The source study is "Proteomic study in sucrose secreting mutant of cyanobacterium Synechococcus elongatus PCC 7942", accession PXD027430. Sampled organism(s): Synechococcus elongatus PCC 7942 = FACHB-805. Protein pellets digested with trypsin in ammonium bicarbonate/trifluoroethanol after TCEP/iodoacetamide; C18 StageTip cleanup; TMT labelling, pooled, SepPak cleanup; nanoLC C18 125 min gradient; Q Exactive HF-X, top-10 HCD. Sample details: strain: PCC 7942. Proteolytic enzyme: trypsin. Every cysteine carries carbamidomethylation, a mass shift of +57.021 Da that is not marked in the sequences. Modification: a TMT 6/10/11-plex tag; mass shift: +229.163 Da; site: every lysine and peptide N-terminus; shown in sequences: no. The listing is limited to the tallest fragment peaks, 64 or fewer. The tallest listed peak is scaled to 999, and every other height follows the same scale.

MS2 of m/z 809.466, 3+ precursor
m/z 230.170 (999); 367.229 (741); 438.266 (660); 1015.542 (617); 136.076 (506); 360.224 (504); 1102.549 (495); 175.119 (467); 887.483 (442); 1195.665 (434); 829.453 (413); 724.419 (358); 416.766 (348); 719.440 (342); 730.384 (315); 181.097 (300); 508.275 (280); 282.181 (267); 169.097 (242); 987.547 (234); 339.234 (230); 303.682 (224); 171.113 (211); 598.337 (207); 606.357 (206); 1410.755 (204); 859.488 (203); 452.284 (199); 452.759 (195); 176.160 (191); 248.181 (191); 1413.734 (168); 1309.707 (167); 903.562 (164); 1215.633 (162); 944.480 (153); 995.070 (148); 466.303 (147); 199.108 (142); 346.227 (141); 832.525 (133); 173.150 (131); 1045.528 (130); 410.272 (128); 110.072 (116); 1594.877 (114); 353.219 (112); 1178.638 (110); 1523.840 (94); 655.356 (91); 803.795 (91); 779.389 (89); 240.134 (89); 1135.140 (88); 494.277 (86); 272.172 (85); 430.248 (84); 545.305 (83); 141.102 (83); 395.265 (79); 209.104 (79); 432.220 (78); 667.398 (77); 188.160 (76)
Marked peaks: 230.170 whole tag | 367.229 b1+ | 438.266 b2+ | 136.076 immonium Y | 360.224 b5++ | 175.119 y1+ | 1195.665 y8+ | 416.766 b6++ | 719.440 b5+ | 181.097 internal PT-H2O | 282.181 internal PAL | 169.097 internal AP | 339.234 a1+ | 303.682 b4++ | 171.113 internal PT-CO | 598.337 y8++ | 606.357 b4+ | 1410.755 y10+ | 452.284 b7++ | 1309.707 y9+ | 903.562 b7+ | 995.070 y16++ | 466.303 internal PALLA | 199.108 internal PT | 832.525 b6+ | 410.272 a2+ | 110.072 immonium H | 1594.877 y12+ | 353.219 internal APAL | 1178.638 y8-NH3+ | 1523.840 y11+ | 655.356 y9++ | 803.795 precursor-NH3+++ | 240.134 internal APA | 141.102 internal AP-CO | 395.265 internal PALL
Shortlist: {"HAPALLALTNPTTNSYKR": 0.99}
Mods: only the fixed ones; Theoretical neutral mass: 2425.3847 Da; Explained intensity: 62%; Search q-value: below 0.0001; Stretches of unproven order: P3-A4, P11-K17